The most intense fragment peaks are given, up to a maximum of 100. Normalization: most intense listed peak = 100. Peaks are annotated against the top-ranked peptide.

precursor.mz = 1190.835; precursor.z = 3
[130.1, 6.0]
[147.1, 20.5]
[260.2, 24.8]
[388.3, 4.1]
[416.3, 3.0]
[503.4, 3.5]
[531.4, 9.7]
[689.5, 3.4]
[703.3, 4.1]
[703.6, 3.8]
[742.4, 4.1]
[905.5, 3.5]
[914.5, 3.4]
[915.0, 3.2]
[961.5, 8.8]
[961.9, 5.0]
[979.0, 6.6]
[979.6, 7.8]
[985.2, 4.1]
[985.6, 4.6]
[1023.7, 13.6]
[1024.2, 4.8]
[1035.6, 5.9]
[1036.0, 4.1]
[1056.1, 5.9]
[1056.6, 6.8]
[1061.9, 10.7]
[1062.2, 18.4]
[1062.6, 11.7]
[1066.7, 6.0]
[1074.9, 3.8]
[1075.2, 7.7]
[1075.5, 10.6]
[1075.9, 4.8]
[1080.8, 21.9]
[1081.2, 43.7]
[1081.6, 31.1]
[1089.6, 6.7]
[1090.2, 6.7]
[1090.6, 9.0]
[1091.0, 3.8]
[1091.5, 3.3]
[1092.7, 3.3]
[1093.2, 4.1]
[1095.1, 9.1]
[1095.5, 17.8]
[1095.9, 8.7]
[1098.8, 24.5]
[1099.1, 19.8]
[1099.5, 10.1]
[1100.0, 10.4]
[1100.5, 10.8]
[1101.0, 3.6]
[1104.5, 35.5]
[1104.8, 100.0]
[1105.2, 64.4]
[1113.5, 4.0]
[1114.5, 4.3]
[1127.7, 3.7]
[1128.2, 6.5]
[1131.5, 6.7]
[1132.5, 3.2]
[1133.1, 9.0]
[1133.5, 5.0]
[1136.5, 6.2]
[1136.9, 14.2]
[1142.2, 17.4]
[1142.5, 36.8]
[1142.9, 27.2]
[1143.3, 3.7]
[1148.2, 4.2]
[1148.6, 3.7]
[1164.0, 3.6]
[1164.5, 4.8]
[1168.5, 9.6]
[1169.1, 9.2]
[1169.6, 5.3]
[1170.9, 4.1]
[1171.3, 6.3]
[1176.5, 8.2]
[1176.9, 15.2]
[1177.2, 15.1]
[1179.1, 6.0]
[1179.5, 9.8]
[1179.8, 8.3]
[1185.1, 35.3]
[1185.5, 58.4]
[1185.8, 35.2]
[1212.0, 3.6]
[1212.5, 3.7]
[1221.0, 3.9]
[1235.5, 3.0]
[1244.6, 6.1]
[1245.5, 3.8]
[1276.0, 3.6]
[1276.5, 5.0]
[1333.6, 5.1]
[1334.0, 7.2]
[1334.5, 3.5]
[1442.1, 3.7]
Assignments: no ion series assigned
Peptide candidates: no peptide assigned
Neutral mass: 3569.483 Da

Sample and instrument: The sample material stems from Homo sapiens. The protease used was trypsin. Data were collected with HCD fragmentation on Orbitrap Fusion Lumos. Fragment m/z values are accurate only to about 0.5.